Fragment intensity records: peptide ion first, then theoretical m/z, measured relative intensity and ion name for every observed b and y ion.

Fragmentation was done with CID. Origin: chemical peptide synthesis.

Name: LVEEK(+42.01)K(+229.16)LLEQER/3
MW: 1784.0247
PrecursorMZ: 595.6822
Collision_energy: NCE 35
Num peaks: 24
175.119 3 y1
213.160 5 b2
304.162 1 y2
321.179 2 b5++
337.677 2 y5++
342.202 2 b3
394.219 1 y6++
432.220 9 y3
471.245 5 b4
499.808 20 b6++
556.350 32 b7++
561.263 46 y4
572.848 25 y7++
612.892 33 b8++
641.350 6 b5
657.901 16 y8++
674.347 27 y5
677.413 10 b9++
722.422 20 y9++
741.442 14 b10++
787.431 100 y6
805.964 13 b11++
836.478 5 y11++
998.608 1 b6

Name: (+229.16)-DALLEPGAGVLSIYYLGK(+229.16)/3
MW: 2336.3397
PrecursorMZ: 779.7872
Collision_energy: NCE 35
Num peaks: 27
345.197 1 b1
376.276 47 y1
416.234 3 b2
433.297 100 y2
529.318 9 b3
536.816 3 y7++
546.381 23 y3
593.358 7 y8++
642.402 14 b4
671.403 5 y10++
706.921 9 y11++
709.445 25 y4
735.432 15 y12++
771.445 28 b5
848.480 2 y14++
868.498 2 b6
872.508 36 y5
925.519 6 b7
961.564 1 y16++
985.592 6 y6
996.556 6 b8
1053.578 5 b9
1072.624 7 y7
1152.646 5 b10
1185.708 3 y8
1265.730 5 b11
1465.846 3 b13

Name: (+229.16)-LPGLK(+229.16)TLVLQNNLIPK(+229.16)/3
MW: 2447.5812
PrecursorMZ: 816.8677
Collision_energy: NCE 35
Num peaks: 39
343.254 17 b1
376.276 28 y1
464.295 4 y6++
473.328 100 y2
484.339 2 b5++
497.328 3 b3
528.324 2 y7++
534.863 6 b6++
586.413 20 y3
591.405 21 b7++
610.413 5 b4
634.400 2 y9++
640.939 29 b8++
690.942 5 y10++
697.481 32 b9++
699.497 15 y4
741.466 10 y11++
761.510 41 b10++
818.532 4 b11++
875.553 36 b12++
920.095 5 y12++
927.582 9 y6
932.095 68 b13++
967.670 7 b5
976.637 3 y13++
988.637 50 b14++
1005.148 6 y14++
1037.164 8 b15++
1053.674 28 y15++
1055.641 9 y7
1068.718 4 b6
1168.725 6 y8
1181.802 3 b7
1267.794 3 y9
1280.871 6 b8
1393.955 2 b9
1481.925 1 y11
1522.013 2 b10
1976.267 1 b14

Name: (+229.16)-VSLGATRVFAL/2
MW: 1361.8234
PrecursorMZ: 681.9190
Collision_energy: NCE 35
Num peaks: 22
329.239 35 b1
350.207 1 y3
416.271 27 b2
417.745 5 y8++
449.276 4 y4
457.785 41 b7++
507.319 16 b8++
529.355 19 b3
580.853 35 b9++
586.376 21 b4
605.377 7 y5
616.372 52 b10++
657.413 35 b5
706.425 8 y6
758.461 11 b6
777.462 9 y7
834.483 48 y8
914.562 3 b7
947.567 23 y9
1013.630 3 b8
1034.599 100 y10
1160.699 3 b9

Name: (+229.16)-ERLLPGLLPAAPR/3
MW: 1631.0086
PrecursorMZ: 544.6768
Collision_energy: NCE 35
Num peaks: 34
175.119 11 y1
256.153 11 y5++
258.161 7 b2++
272.172 4 y2
312.695 7 y6++
314.703 7 b3++
343.209 11 y3
359.213 4 b1
371.245 7 b4++
397.748 4 y8++
414.246 17 y4
419.771 2 b5++
446.274 7 y9++
448.282 13 b6++
502.816 13 y10++
504.824 41 b7++
511.299 100 y5
515.314 11 b2
559.358 2 y11++
561.366 67 b8++
609.892 11 b9++
624.383 13 y6
628.398 9 b3
637.409 9 y12++
645.411 22 b10++
680.929 48 b11++
729.456 11 b12++
737.467 22 y7
741.482 4 b4
794.488 2 y8
891.541 7 y9
895.556 2 b6
1008.640 11 b7
1121.724 9 b8

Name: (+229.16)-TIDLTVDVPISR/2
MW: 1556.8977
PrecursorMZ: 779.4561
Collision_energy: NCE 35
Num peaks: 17
331.218 4 b1
343.695 16 y6++
443.753 5 y8++
444.302 4 b2
472.288 9 y4
559.329 34 b3
571.356 100 y5
672.413 32 b4
686.383 4 y6
872.529 4 b6
886.499 23 y8
987.556 83 b7
999.583 27 y9
1086.624 10 b8
1114.610 5 y10
1227.694 5 y11
1383.793 9 b11

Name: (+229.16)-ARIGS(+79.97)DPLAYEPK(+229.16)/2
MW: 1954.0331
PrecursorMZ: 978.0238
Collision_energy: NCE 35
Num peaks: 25
376.276 5 y1
455.223 1 b6++
457.308 2 b2
473.328 36 y2
560.292 1 b8++
570.393 2 b3
602.371 8 y3
627.414 2 b4
741.863 1 b11++
749.873 1 y11++
765.434 6 y4
790.390 6 b12++
794.412 3 b5
827.924 2 y12++
836.472 7 y5
909.439 34 b6
949.556 6 y6
1046.608 100 y7
1119.576 1 b8
1161.635 10 y8
1190.613 2 b9
1353.677 6 b10
1385.655 8 y10
1482.719 12 b11
1498.739 1 y11

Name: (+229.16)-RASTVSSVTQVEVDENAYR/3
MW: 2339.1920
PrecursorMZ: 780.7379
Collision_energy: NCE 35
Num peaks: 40
338.182 4 y2
372.732 1 b5++
409.219 2 y3
416.248 4 b6++
459.764 12 b7++
509.298 26 b8++
523.262 10 y4
544.340 2 b3
547.759 1 y9++
559.822 28 b9++
611.789 3 y10++
623.851 100 b10++
645.388 3 b4
652.305 21 y5
662.312 3 y11++
673.385 79 b11++
711.847 2 y12++
737.907 91 b12++
744.457 6 b5
755.363 2 y13++
767.332 28 y6
787.441 1 b13++
831.489 4 b6
844.954 31 b14++
866.400 29 y7
909.476 10 b15++
918.521 8 b7
942.453 1 y17++
966.497 6 b16++
977.971 5 y18++
995.443 51 y8
1002.016 10 b17++
1017.589 14 b8
1083.547 8 b18++
1094.511 30 y9
1118.637 7 b9
1222.570 7 y10
1246.695 5 b10
1323.618 9 y11
1345.764 2 b11

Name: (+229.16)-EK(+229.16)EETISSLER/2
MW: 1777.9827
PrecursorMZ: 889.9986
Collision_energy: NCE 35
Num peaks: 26
304.162 2 y2
359.213 10 b1
417.246 5 y3
504.278 10 y4
538.305 15 b5++
591.310 19 y5
594.847 16 b6++
638.363 19 b7++
681.879 31 b8++
704.394 13 y6
710.896 100 y10++
716.471 20 b2
738.422 22 b9++
802.943 76 b10++
805.441 58 y7
845.513 50 b3
934.484 42 y8
974.556 45 b4
1063.527 21 y9
1075.604 18 b5
1188.688 22 b6
1275.720 14 b7
1362.752 9 b8
1420.785 20 y10
1475.836 12 b9
1604.878 84 b10

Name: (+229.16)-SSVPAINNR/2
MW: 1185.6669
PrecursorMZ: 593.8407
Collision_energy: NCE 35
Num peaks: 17
175.119 6 y1
289.162 7 y2
317.202 9 b1
342.693 1 y6++
403.205 6 y3
404.234 31 b2
503.303 63 b3
516.289 6 y4
587.326 6 y5
600.355 3 b4
671.393 39 b5
684.379 100 y6
783.447 17 y7
784.477 29 b6
870.479 26 y8
898.520 15 b7
1012.562 16 b8

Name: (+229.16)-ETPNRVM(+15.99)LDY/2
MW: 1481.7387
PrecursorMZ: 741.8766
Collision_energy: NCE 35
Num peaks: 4
359.213 8 b1
651.340 100 b9++
671.356 8 b4
1124.541 8 y9

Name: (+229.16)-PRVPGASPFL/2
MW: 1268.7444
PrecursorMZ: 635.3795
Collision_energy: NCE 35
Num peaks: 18
279.170 8 y2
368.737 2 b5++
376.223 21 y3
404.256 5 b6++
447.772 14 b7++
463.255 5 y4
483.324 7 b2
496.298 17 b8++
534.292 1 y5
569.832 100 b9++
582.393 13 b3
591.314 3 y6
688.366 15 y7
736.467 4 b5
787.435 2 y8
807.504 17 b6
894.536 56 b7
1138.657 3 b9